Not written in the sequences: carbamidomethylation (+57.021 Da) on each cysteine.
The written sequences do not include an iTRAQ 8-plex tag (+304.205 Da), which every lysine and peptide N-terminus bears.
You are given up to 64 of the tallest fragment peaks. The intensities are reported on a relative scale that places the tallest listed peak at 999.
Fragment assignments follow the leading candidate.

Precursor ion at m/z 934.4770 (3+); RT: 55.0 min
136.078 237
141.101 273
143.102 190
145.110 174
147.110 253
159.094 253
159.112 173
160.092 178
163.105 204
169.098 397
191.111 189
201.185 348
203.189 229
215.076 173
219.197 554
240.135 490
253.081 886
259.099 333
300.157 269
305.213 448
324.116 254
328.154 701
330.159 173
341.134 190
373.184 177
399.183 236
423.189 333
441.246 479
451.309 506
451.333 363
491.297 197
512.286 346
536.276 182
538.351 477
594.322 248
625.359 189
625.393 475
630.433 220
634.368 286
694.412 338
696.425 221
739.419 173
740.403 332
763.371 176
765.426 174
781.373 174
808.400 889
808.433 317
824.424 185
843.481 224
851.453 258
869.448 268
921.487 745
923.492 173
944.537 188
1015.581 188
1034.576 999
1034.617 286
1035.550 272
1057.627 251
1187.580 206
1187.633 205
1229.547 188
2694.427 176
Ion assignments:
- 451.309: y1 +K
- 538.351: y2 +S
- 625.393: y3 +S
- 740.403: y4 +N[Deamidated]
- 869.448: y5 +E
- 1229.547: y8 +NDM
- 594.322: b3 +MAS
- 808.433: b5 +VD
- 921.487: b6 +I
- 1034.576: b7 +I
- 851.453: y5-H2O
- 240.135: internal PAA
- 159.094: W immonium
- 305.213: intact tag
Top hit: MASVDIIPAALWNDMEN[Deamidated]SSK
Reliability: moderate
Runners-up: MASVDIIPAALWN[Deamidated]DMENSSK (very weak)
Measured neutral mass: 2800.409 Da

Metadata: Sample species: Arachis hypogaea. Sample conditions: run type: fraction series; material: shell; extract: high-pH reversed-phase peptide fraction; itraq channels: mixed treatment conditions. The digesting enzyme was trypsin. Tandem mass spectra were obtained on TripleTOF 5600.